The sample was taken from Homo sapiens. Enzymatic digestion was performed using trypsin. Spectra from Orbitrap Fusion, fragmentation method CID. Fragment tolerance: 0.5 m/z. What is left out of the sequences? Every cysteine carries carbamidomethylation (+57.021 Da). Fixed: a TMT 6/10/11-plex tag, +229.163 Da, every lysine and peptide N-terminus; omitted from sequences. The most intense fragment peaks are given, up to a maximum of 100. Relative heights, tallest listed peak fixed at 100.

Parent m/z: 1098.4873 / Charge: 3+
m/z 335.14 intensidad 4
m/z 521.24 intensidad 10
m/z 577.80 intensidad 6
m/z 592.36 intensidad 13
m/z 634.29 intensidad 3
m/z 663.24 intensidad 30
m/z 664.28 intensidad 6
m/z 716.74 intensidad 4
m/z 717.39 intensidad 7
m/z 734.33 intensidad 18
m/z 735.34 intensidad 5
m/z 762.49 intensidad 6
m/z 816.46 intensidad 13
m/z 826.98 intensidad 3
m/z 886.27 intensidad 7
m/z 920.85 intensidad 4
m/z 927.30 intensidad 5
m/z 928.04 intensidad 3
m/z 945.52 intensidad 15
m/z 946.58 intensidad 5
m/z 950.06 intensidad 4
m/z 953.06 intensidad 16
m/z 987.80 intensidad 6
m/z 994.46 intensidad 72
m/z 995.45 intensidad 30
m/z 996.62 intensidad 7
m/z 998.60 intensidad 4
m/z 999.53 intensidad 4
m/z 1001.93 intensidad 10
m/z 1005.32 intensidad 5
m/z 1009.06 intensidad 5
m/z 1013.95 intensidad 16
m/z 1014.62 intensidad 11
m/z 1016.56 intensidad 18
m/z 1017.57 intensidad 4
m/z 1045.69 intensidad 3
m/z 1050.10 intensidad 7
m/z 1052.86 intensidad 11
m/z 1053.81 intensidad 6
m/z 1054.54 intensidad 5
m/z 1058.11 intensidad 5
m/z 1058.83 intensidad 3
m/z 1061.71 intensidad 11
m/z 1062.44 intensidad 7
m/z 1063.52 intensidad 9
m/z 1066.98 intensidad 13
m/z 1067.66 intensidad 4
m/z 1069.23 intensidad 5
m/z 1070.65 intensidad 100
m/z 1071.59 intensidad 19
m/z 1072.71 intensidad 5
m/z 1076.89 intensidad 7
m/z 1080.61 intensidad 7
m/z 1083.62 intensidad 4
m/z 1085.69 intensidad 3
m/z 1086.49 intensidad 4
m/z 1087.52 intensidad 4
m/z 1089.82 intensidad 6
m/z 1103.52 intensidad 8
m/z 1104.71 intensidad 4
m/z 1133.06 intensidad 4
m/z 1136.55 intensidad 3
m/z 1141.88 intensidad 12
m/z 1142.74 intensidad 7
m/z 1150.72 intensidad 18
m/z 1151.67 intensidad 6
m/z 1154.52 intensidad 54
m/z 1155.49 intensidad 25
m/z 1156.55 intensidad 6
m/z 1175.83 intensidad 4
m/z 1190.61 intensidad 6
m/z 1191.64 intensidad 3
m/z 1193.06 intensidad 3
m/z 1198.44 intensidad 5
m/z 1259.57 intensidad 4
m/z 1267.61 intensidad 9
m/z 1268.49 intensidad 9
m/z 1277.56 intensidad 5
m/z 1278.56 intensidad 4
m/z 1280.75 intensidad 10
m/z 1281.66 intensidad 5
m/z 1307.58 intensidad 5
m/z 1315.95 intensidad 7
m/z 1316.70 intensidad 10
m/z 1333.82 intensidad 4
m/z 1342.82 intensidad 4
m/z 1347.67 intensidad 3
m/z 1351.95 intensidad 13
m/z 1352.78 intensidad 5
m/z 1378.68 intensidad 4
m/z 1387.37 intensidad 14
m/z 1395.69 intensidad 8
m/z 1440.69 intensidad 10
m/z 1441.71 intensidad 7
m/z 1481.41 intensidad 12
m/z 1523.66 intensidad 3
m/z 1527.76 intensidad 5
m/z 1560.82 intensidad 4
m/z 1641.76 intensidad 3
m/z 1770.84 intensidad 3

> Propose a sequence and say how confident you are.
SGLDDVEASSSYSNEQQLCPYAAAGECR
Match confidence: confident
Runners-up: none

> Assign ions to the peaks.
1070.65 b18 2+, 994.46 y9, 1154.52 y10, 995.45 y9 isotope, 663.24 y6, 1155.49 y10 isotope, 1016.56 b8, 734.33 y7, 1150.72 b19 2+, 1013.95 b17 2+, 945.52 b7, 1387.37 b24 2+, 816.46 b6, 592.36 y5, 1351.95 b23 2+, 1052.86 y18 2+, 1061.71 b18-H2O 2+, 521.24 y4, 1440.69 b12, 1280.75 b21 2+, 1267.61 y11, 1268.49 y11 isotope, 1103.52 b9, 1395.69 y12, 1441.71 b12 isotope, 717.39 b5, 664.28 y6 isotope, 577.80 y10 2+, 1190.61 b10, 1277.56 b11, 1527.76 b13, 735.34 y7 isotope, 946.58 b7 isotope, 1009.06 y17 2+, 1104.71 b9 isotope, 1017.57 b8 isotope, 998.60 b8-H2O, 335.14 y2, 950.06 b16 2+, 1278.56 b11 isotope, 1136.55 y10-H2O, 1523.66 y13, 1641.76 b14, 826.98 y14 2+, 1191.64 b10 isotope, 1770.84 b15, 634.29 y11 2+

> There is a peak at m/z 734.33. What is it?
The peak at m/z 734.33 is assigned to y7, which represents the last 7 residues (AAAGECR), charge 1+.

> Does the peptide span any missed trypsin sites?
No missed sites.

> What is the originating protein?
E3 ubiquitin-protein ligase makorin-2 (MKRN2, Q9H000), residues 153 to 180.